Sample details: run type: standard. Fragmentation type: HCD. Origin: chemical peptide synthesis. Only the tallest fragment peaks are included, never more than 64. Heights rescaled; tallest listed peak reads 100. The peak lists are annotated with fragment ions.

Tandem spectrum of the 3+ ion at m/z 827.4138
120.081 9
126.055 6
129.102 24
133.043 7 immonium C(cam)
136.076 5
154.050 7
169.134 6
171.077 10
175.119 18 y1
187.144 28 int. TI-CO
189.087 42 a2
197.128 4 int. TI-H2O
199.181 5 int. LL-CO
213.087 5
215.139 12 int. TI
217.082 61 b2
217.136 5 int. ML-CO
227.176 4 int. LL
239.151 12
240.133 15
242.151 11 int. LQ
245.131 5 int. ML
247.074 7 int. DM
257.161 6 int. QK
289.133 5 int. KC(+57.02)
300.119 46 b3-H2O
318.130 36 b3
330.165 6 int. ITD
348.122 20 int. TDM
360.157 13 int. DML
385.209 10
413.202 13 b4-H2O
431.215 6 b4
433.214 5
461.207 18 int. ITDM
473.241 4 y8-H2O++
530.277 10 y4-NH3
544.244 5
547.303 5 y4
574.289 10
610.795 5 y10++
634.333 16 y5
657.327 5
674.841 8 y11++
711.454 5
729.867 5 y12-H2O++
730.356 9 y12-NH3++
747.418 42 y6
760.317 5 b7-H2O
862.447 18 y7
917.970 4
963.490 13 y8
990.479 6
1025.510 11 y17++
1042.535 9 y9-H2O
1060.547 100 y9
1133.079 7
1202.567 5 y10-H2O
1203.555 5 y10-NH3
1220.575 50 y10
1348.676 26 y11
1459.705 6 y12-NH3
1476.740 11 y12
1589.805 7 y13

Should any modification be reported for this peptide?
Yes. Modification entry: carbamidomethylation on C12 and carbamidomethylation on C18.

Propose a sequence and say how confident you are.
SETITDMLLQKC(+57.02)PTDLSC(+57.02)VIR
Confidence: very high, 99%

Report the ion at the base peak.
The ion y9 accounts for m/z 1060.547: the last 9 residues (PTDLSCVIR), charge 1+.

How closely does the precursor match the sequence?
Calc. m/z 827.4113, error +3.0 ppm.

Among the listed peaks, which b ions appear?
b2, b3 and b4.

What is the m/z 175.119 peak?
m/z 175.119: y1, the last residue (R), charge 1+.